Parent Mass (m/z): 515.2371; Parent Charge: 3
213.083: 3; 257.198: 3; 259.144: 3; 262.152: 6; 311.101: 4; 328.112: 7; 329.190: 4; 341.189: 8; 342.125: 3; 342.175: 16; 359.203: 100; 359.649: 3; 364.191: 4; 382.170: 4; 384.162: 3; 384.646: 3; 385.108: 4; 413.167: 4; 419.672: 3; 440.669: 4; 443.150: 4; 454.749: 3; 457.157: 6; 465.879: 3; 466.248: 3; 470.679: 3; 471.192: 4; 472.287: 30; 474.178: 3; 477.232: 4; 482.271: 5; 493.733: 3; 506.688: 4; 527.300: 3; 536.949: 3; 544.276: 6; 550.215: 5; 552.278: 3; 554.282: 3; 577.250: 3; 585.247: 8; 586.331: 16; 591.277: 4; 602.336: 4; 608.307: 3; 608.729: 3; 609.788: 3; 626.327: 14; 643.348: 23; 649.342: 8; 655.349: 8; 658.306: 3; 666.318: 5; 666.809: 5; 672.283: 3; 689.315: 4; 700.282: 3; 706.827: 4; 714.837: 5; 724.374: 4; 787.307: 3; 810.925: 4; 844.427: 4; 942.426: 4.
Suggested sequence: DPDEKDSNGNLPSR, probability 99%
Modifications: none | Elemental formula: C61H98N20O27 | Monoisotopic mass: 1542.6910 Da | Precursor error: -1.0 ppm | Share of listed intensity explained: 64% | Measured neutral mass: 1542.689 Da | Order taken from the database: S13-R14
Peaks accounted for:
- y2, 262.15
- y3, 359.20
- y4, 472.29
- y5, 586.33
- y6, 643.35
- y8, 844.43
- y10(2+), 544.28
- y12(2+), 666.32
- y13(2+), 714.84
- b2, 213.08
- b3, 328.11
- b4, 457.16
- b5, 585.25
- b6, 700.28
- b7, 787.31
- y3-18, 341.19
- y3-17, 342.18
- y6-17, 626.33
- y9-17, 942.43
- b6-17(2+), 342.13
- b9-18(2+), 470.68
- a6, 672.28

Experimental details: The mass spectrometer was timsTOF Pro.